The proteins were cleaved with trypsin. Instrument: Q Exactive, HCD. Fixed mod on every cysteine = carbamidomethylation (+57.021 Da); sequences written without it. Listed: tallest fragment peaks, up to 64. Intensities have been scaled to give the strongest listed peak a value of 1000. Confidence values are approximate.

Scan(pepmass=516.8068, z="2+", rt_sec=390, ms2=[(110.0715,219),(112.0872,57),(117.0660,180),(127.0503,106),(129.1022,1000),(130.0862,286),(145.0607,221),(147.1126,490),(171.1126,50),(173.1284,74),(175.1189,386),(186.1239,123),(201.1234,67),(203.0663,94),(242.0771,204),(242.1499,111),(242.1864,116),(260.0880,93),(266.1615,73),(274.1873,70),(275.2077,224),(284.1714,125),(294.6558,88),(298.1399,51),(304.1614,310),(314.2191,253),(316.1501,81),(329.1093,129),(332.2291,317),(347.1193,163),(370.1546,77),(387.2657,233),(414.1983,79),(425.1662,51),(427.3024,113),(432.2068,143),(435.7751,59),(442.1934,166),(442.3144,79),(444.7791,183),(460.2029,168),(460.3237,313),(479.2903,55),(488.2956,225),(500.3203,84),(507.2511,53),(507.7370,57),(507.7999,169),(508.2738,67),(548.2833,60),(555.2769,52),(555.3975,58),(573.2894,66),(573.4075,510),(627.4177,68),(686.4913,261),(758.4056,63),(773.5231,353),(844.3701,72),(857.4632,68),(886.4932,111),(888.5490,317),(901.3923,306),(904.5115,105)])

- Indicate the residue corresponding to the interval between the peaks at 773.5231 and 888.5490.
  Gap of 115.0259 observed, consistent with residue mass 115.0269 for aspartate (D).

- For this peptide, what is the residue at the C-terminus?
  Lysine (K)

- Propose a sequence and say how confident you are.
  1. GSDSLIKGKK [0.99]

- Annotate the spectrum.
  a2 117.07
b2-H2O 127.05
y1-H2O 129.10
y1-NH3 130.09
b2 145.06
y1 147.11
int SL-CO 173.13
int KG 186.12
int SL 201.12
int SD 203.07
b3-H2O 242.08
int IK 242.19
b3 260.09
y2 275.21
int DSL-H2O 298.14
y3-H2O 314.22
int DSL 316.15
b4-H2O 329.11
y3 332.23
b4 347.12
y7²⁺ 387.27
int IKGK 427.30
a5 432.21
y8-H2O²⁺ 435.78
b5-H2O 442.19
y4-H2O 442.31
y8²⁺ 444.78
b5 460.20
y4 460.32
y9-H2O²⁺ 479.29
y9²⁺ 488.30
parent-H2O²⁺ 507.80
b6-H2O 555.28
b6 573.29
y5 573.41
y6 686.49
b8 758.41
y7 773.52
b9 886.49
y8 888.55